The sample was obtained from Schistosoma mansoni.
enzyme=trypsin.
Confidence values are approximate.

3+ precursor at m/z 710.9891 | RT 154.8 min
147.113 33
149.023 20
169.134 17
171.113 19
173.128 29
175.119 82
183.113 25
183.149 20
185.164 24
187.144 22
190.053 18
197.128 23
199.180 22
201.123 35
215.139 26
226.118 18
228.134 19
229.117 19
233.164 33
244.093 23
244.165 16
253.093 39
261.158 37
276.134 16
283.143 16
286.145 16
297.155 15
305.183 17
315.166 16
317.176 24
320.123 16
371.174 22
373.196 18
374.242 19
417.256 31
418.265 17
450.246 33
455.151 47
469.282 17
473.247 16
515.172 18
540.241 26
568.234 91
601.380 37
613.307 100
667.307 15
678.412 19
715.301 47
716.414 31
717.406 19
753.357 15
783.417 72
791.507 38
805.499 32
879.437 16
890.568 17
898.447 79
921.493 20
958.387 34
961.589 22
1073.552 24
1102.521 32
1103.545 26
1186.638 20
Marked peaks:
ion	m/z
y1 +R	175.119
y3 +FQ	450.246
y4 +Y	613.307
y6 +AV	783.417
y7 +D	898.447
y9 +GF	1102.521
b2 +DH	253.093
b4 +SD	455.151
b5 +L	568.234
b6 +F	715.301
b8 +QD	958.387
a5	540.241
DAG internal	244.093
AGF internal	276.134
GFD internal	320.123
ID: DHSDLFQDAGFDAVYFQR (99%)
Calculated mass: 2129.9443 Da | Mass error: +0.6 ppm | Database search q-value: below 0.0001 | Species: Schistosoma mansoni | Measured neutral mass: 2129.945 Da